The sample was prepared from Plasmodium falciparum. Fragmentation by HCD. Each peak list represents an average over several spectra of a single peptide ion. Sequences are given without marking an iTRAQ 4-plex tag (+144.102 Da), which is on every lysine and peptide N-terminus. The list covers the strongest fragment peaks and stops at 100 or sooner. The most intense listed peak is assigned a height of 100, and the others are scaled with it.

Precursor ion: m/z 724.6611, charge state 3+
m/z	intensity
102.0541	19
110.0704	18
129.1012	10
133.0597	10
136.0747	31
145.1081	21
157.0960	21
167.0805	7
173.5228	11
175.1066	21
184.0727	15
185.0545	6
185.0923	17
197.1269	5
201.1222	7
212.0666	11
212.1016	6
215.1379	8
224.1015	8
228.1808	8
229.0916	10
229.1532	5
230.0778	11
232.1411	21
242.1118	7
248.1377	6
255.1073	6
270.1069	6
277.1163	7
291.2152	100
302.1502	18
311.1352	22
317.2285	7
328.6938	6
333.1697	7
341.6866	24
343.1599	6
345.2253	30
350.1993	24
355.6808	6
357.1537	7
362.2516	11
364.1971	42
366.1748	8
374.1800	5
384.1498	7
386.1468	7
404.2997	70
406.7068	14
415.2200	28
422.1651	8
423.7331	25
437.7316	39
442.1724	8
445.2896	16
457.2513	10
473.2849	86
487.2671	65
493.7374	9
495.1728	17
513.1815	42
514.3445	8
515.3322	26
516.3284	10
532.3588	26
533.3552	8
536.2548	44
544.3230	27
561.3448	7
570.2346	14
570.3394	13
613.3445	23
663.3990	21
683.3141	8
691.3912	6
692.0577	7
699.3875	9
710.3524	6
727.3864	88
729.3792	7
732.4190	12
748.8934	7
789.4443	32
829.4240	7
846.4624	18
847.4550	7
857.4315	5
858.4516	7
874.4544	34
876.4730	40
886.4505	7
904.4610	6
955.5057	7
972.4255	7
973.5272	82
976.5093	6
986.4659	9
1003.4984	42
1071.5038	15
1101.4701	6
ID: SIQAS(+79.97)NFEPSGS(+79.97)MQLK (0.98)
Modified residues: phosphorylation on S5 and phosphorylation on S12
Chemical formula: C81[13C]6H144N22[15N]2O34P2S
Bond coverage: 10 of 15
Peaks accounted for: 102.0541 -> imm(E) | 145.1081 -> cleaved tag | 157.0960 -> internal PS-CO | 167.0805 -> internal PS-H2O | 185.0923 -> internal PS | 224.1015 -> internal PSG-H2O | 232.1411 -> b1 | 242.1118 -> internal PSG | 277.1163 -> internal FE | 291.2152 -> y1 | 317.2285 -> a2 | 345.2253 -> b2 | 404.2997 -> y2 | 445.2896 -> a3 | 473.2849 -> b3 | 487.2671 -> y8-H3PO4++ | 514.3445 -> y3-H2O | 515.3322 -> y3-NH3 | 516.3284 -> a4 | 532.3588 -> y3 | 533.3552 -> y3 isotope | 536.2548 -> y8++ | 544.3230 -> b4 | 613.3445 -> b5-H3PO4 | 663.3990 -> y4 | 727.3864 -> b6-H3PO4 | 732.4190 -> y5-H3PO4 | 789.4443 -> y6-H3PO4 | 874.4544 -> b7-H3PO4 | 876.4730 -> y7-H3PO4 | 972.4255 -> b7 | 973.5272 -> y8-H3PO4 | 1003.4984 -> b8-H3PO4 | 1071.5038 -> y8 | 1101.4701 -> b8